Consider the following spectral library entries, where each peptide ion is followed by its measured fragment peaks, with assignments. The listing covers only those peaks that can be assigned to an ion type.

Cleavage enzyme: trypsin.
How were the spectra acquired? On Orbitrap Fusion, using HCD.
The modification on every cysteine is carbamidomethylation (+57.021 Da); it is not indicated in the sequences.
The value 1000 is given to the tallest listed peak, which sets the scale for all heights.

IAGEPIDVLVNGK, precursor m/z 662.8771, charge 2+
  1140.6323 (rel. 155) = y11
  954.5609 (rel. 1000) = y9
  937.5368 (rel. 144) = y9-NH3
  857.5117 (rel. 182) = y8
  744.4257 (rel. 330) = y7
  629.3985 (rel. 190) = y6
  538.3247 (rel. 214) = int PIDVL
  530.3301 (rel. 204) = y5
  477.7859 (rel. 274) = y9++
  425.2393 (rel. 187) = int PIDV
  417.2462 (rel. 170) = y4
  371.1932 (rel. 259) = b4
  343.1975 (rel. 305) = a4
  326.1715 (rel. 261) = int PID
  318.1773 (rel. 284) = y3
  258.1084 (rel. 331) = int AGE
  242.1499 (rel. 734) = b3
  187.1081 (rel. 107) = y2-NH3
  186.1236 (rel. 162) = y2-H2O
  185.1283 (rel. 928) = b2
  157.1334 (rel. 820) = a2
  147.1126 (rel. 311) = y1
  130.0861 (rel. 203) = y1-NH3
  129.1022 (rel. 404) = y1-H2O
Estimated confidence: probable
Other candidates: LAGEPVDILVNGK, outside chance

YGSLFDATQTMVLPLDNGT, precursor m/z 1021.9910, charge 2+
  1622.7664 (rel. 271) = y15
  1475.6993 (rel. 366) = y14
  1458.6812 (rel. 90) = y14-NH3
  1360.6733 (rel. 300) = y13
  1289.6331 (rel. 410) = y12
  1188.5902 (rel. 240) = y11
  1171.5596 (rel. 135) = y11-NH3
  1060.5283 (rel. 384) = y10
  959.4827 (rel. 302) = y9
  837.3766 (rel. 119) = b8-H2O
  754.3405 (rel. 234) = b7
  683.3016 (rel. 173) = b6
  665.2913 (rel. 146) = b6-H2O
  568.2769 (rel. 109) = b5
  540.2801 (rel. 162) = a5
  435.1883 (rel. 94) = int FDAT
  421.2076 (rel. 142) = b4
  405.2130 (rel. 109) = int GSLF
  403.1973 (rel. 246) = b4-H2O
  393.2127 (rel. 381) = a4
  376.1866 (rel. 149) = int LFD
  334.1396 (rel. 106) = int FDA
  308.1236 (rel. 1000) = b3
  301.1512 (rel. 96) = int ATQ
  290.1131 (rel. 609) = b3-H2O
  288.1180 (rel. 117) = int DAT
  283.1418 (rel. 114) = int ATQ-H2O
  270.1078 (rel. 190) = int DAT-H2O
  221.0916 (rel. 335) = b2
Estimated confidence: secure

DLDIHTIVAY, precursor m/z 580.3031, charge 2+
  978.5205 (rel. 100) = b9
  960.5133 (rel. 64) = b9-H2O
  907.4843 (rel. 235) = b8
  808.4186 (rel. 202) = b7
  790.4074 (rel. 212) = b7-H2O
  695.3347 (rel. 236) = b6
  677.3248 (rel. 122) = b6-H2O
  594.2902 (rel. 95) = b5
  253.1181 (rel. 523) = y2
  229.1181 (rel. 172) = b2
  201.1232 (rel. 602) = a2
  182.0809 (rel. 1000) = y1
  136.0756 (rel. 831) = immonium Y
  110.0714 (rel. 333) = immonium H
Estimated confidence: secure

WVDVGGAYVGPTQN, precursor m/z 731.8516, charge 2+
  685.3287 (rel. 182) = b7
  615.3083 (rel. 170) = y6
  516.2415 (rel. 1000) = y5
  500.2495 (rel. 111) = b4
  499.2141 (rel. 243) = y5-NH3
  498.2303 (rel. 120) = y5-H2O
  459.2200 (rel. 312) = y4
  401.1824 (rel. 510) = b3
  384.1882 (rel. 323) = int GPTQ
  344.1567 (rel. 166) = y3-H2O
  327.1678 (rel. 185) = int PTQ
  314.1696 (rel. 102) = int VDV
  309.1555 (rel. 171) = int PTQ-H2O
  286.1547 (rel. 175) = b2
  261.1196 (rel. 391) = y2
  258.1601 (rel. 378) = a2
  256.1290 (rel. 194) = int GPT
  244.0930 (rel. 366) = y2-NH3
  243.1087 (rel. 475) = y2-H2O
  238.1187 (rel. 325) = int GPT-H2O
  159.0916 (rel. 365) = immonium W
  136.0758 (rel. 214) = immonium Y
  133.0607 (rel. 267) = y1
Estimated confidence: secure